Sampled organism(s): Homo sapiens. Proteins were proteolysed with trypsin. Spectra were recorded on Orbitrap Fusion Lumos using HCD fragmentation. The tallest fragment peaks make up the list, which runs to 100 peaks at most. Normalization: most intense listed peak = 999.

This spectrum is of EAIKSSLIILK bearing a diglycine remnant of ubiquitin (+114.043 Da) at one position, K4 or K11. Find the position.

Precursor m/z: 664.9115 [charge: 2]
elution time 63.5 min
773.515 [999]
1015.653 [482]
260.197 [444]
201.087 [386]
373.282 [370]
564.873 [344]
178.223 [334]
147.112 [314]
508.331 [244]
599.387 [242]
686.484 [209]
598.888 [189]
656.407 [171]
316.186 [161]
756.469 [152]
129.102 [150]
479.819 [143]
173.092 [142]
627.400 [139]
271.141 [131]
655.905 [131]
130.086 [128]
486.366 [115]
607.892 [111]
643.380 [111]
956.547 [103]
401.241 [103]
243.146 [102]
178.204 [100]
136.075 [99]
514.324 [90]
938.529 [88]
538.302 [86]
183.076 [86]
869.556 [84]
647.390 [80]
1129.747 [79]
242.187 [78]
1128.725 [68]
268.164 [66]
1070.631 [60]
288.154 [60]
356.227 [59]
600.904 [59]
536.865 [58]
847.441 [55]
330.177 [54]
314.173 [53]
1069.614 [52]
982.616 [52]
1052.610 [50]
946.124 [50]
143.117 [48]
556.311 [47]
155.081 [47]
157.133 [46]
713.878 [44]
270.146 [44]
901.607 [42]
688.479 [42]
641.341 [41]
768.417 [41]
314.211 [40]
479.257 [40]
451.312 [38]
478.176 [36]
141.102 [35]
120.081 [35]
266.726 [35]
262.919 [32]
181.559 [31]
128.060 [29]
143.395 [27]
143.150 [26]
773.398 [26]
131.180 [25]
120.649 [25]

It is K4, and not K11, that fits y2 at 260.197, y3 at 373.282 and y7 at 773.515. Modification site K4, peptide EAIK[GG]SSLIILK.

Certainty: very high
Assigned peaks: 147.11 is y1, 260.20 is y2, 373.28 is y3, 486.37 is y4, 686.48 is y6, 773.52 is y7, 1015.65 is y8, 508.33 is y8 2+, 564.87 is y9 2+, 201.09 is b2, 314.17 is b3, 556.31 is b4, 956.55 is b8, 129.10 is y1-H2O, 130.09 is y1-NH3, 242.19 is y2-H2O, 183.08 is b2-H2O, 538.30 is b4-H2O, 938.53 is b8-H2O, 1052.61 is b9-NH3, 173.09 is a2, 655.91 is precursor-H2O 2+, 270.15 is int(SSL-H2O), 288.15 is int(SSL), 314.21 is int(SLI), 330.18 is int(K[GG]S), 356.23 is int(IK[GG]), 401.24 is int(SSLI), 656.41 is precursor-H2O 2+ M+1